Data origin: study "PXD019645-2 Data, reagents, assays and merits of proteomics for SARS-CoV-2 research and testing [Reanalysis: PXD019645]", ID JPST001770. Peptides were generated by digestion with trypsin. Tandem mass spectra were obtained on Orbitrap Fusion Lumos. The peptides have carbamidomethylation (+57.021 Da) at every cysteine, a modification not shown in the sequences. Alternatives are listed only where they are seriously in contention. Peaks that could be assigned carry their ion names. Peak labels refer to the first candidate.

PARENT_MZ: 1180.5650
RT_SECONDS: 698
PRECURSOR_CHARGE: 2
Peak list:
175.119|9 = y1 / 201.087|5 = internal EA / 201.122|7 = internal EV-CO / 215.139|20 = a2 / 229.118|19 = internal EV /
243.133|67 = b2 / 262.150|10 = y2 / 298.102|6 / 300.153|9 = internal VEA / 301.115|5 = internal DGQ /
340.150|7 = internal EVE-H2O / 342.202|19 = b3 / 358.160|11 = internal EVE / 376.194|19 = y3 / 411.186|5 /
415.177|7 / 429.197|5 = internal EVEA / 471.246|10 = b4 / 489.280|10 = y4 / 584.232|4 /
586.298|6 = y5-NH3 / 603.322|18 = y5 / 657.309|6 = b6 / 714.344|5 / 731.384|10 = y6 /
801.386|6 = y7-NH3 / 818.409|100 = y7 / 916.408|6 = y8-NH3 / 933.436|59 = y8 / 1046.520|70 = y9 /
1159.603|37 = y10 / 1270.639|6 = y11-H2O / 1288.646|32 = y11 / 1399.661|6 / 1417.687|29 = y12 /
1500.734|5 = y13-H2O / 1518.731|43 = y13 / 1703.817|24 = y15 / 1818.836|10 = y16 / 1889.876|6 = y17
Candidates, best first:
  IEVEADGQTEEILDSQNLNSR (confidence 99%)
Modifications: none; Formula: C96H158N28O41; Theoretical neutral mass: 2359.1139 Da; Explained intensity: 96%; Bonds covered: 18 of 20; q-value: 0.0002; Measured neutral mass: 2359.115 Da; Residues whose order the peaks leave open: I1-E2, G7-Q8